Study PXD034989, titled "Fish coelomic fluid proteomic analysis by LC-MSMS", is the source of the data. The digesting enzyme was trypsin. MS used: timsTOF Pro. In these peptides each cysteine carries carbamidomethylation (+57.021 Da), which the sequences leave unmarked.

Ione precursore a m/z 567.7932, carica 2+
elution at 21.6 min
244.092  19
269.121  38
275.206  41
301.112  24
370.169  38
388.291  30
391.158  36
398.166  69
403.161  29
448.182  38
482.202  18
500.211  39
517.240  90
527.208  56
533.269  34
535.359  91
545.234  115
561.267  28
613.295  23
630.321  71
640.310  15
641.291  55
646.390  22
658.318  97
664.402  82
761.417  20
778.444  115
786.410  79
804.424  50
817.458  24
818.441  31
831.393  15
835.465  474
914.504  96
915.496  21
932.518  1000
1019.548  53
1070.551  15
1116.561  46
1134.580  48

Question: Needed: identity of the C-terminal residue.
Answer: Lysine [K].

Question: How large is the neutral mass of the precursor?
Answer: 1133.572 Da; that is (m/z − 1.00728) times 2.

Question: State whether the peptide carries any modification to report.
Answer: No, there is none to report.

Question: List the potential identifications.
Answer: DSPGNEFLKK
Chance of being right: 99%

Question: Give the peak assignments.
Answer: y8 932.518 | y7 835.465 | y6 778.444 | int. PGNEF 545.234 | int. PGNEFL 658.318 | y8-H2O 914.504 | y4 535.359 | y5 664.402 | int. PGNE 398.166 | y9 1019.548 | p 1134.580 | y2 275.206 | int. GNEF 448.182 | int. NEF 391.158 | y7-NH3 818.441 | y3 388.291 | y7-H2O 817.458 | int. GNE 301.112 | y5-H2O 646.390 | y8-NH3 915.496 | y6-NH3 761.417 | int. NE 244.092

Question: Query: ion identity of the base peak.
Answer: The peak at m/z 932.518 is assigned to y8, which represents the last 8 residues (PGNEFLKK), charge 1+.